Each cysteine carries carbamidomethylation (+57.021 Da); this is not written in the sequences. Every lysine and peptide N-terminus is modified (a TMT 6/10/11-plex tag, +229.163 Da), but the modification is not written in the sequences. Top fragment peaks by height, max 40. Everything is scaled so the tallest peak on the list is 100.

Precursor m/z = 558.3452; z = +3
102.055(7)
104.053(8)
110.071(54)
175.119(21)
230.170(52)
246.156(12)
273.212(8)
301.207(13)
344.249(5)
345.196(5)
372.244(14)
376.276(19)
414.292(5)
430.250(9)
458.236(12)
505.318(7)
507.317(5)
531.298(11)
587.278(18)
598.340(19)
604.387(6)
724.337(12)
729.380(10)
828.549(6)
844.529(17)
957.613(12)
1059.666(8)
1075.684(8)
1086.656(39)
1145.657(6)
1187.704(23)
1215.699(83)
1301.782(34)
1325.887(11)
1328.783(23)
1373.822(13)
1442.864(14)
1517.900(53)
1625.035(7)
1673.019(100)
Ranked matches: {"AAPEMVSLLKR": 0.99}
Mods: only the fixed ones
Calculated monoisotopic mass: 1672.0111 Da
Matched intensity: 42%
Cleavages seen: 5 of 10
Source protein: Glutaryl-CoA dehydrogenase, mitochondrial (GCDH, Q92947)
Taxon: Homo sapiens
Measured neutral mass: 1672.014 Da
Stretches of unproven order: P3-E4, V6-K10
Explained peaks:
mz,ion
102.06,immonium E
104.05,immonium M
175.12,y1
230.17,whole tag
273.21,a1
301.21,b1
344.25,a2
372.24,b2
598.34,b4
729.38,b5
828.55,y5-NH3
1075.68,y7
1187.70,y8-NH3
1301.78,y9
1673.02,parent

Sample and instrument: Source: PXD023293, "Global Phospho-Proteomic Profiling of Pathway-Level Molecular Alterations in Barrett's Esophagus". Taxon: Homo sapiens. Experimental condition: material: esophageal biopsy; multiplexed: Barrett's esophagus, paired adjacent normal and non-Barrett's control biopsies. Enzyme used for proteolysis: trypsin. Measurements were performed with Q Exactive HF-X as the instrument. Fragment m/z values are singly charged equivalents where a charge could be assigned, and as recorded otherwise.